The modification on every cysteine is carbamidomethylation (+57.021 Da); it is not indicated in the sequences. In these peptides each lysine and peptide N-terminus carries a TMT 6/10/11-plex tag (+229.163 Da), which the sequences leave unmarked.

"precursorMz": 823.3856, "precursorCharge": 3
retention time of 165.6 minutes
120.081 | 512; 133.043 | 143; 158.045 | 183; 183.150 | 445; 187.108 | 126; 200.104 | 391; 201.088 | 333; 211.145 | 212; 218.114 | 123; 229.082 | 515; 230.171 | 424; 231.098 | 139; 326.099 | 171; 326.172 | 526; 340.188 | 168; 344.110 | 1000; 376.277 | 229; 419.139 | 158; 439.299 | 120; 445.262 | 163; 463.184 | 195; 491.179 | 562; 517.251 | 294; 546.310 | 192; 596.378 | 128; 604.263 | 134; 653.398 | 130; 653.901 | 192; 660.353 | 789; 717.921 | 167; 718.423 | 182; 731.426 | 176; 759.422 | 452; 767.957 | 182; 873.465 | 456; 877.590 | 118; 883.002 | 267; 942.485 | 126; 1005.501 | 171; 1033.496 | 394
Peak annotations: [(218.11, "y2"), (445.26, "b2"), (546.31, "b3"), (660.35, "b4"), (759.42, "b5"), (873.47, "b6"), (1033.50, "b7"), (200.10, "y2-H2O"), (201.09, "y2-NH3"), (731.43, "a5"), (1005.50, "a7"), (326.17, "int(PLD)"), (340.19, "int(PIE)"), (120.08, "immonium F"), (133.04, "immonium C(cam)"), (230.17, "whole tag")]
What it could be:
  TNTNVNCPIECFM[Oxidation]PLDVQA 0.65
  TNTNVNCP[Oxidation]IECFMPLDVQA 0.10
  TNTNVNCPIECFMP[Oxidation]LDVQA 0.10
The site of the modification is ambiguous.
Protein: Fibronectin (FN1, P02751) | Position in protein: 2452-2470 | Organism: Homo sapiens

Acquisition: Origin (species): Homo sapiens. Conditions of this sample: material: lung tissue; clinical group: never-smoker lung adenocarcinoma without EGFR or ALK alteration; extract: tryptic peptides, high-pH reversed-phase fraction, global proteome; fraction: 3. Protease for the digest: trypsin. Fragmentation was carried out by HCD, with Q Exactive as the instrument.